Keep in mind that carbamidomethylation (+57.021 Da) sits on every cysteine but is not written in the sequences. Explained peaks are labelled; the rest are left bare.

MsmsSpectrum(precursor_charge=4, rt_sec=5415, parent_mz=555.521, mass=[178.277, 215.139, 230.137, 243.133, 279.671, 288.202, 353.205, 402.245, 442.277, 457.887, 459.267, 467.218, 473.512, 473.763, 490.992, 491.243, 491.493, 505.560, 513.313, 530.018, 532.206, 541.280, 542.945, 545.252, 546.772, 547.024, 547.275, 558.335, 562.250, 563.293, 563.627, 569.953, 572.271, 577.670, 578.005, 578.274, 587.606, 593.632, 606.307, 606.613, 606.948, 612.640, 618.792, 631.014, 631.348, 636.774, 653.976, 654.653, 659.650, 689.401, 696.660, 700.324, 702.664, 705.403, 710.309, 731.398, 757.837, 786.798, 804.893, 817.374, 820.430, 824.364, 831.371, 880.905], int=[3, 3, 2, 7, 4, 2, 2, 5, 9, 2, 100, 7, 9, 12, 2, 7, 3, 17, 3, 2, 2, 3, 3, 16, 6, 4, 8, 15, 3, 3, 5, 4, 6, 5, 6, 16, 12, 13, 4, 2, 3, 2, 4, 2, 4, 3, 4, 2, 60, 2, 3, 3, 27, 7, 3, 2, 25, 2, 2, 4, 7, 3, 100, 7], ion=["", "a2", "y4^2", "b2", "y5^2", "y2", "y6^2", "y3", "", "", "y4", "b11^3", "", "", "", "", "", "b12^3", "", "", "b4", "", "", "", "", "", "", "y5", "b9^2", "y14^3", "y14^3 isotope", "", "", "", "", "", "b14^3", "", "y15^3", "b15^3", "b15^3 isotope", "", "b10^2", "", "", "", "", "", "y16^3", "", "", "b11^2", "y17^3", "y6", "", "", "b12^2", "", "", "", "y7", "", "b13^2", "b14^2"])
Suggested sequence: IECESPNRHLYDFVGNIR
Reliability: very high
PTMs: only the fixed ones | Intensity explained: 71% | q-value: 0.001 | Protein's organism: Mus musculus | Neutral mass: 2218.055 Da | Order not fixed by the main ion series: S5-H9, I17-R18

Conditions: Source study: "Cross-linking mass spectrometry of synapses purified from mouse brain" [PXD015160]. The sample was taken from Mus musculus. Conditions of this sample: material: hippocampal synaptosomes; treatment: DSSO cross-linking. The peptides come from proteins digested with trypsin. Spectra were recorded on LTQ Orbitrap using CID fragmentation.